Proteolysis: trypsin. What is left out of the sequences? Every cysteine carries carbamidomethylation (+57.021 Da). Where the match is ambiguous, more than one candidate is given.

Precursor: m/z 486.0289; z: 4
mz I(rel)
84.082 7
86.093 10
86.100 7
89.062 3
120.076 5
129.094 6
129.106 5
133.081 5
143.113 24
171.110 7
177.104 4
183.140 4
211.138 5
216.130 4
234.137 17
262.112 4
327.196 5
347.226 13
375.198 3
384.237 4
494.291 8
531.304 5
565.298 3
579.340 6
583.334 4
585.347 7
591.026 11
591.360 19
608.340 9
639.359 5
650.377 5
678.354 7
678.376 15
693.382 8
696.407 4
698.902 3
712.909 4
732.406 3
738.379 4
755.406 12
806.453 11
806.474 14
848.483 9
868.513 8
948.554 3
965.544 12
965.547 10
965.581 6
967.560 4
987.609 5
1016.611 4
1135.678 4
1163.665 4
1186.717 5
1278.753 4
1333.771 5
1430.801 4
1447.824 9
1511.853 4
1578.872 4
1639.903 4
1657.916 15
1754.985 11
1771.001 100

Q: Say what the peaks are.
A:
234.137 → y2
347.226 → y3
494.291 → y4
608.340 → y5
755.406 → y6
868.513 → y7
965.544 → y8
1657.916 → y13
1771.001 → y14
591.026 → y14(3+)
171.110 → b2
848.483 → b7
1186.717 → b10
1333.771 → b11
1447.824 → b12
216.130 → y2-H2O
738.379 → y6-NH3
948.554 → y8-NH3
1639.903 → y13-H2O
585.347 → b10-NH3(2+)
1430.801 → b12-NH3
143.113 → a2
375.198 → int. LFN
384.237 → int. LNR
531.304 → int. LNRF
579.340 → int. RFFK
732.406 → int. PLFNFI
84.082 → immonium K-NH3
591.360 → y14(3+) iso1

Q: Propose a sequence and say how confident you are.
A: GLLNRFFKPLFNFISK - 99%

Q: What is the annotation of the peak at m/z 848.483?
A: At m/z 848.483 the ion is b7, which denotes the first 7 residues (GLLNRFF), charge 1+.

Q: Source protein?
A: Nickel/cobalt efflux system (HG562_02085, A0A1Q2QDZ8, Helicobacter pylori), residues 163 to 178 (shared; other genes: 5).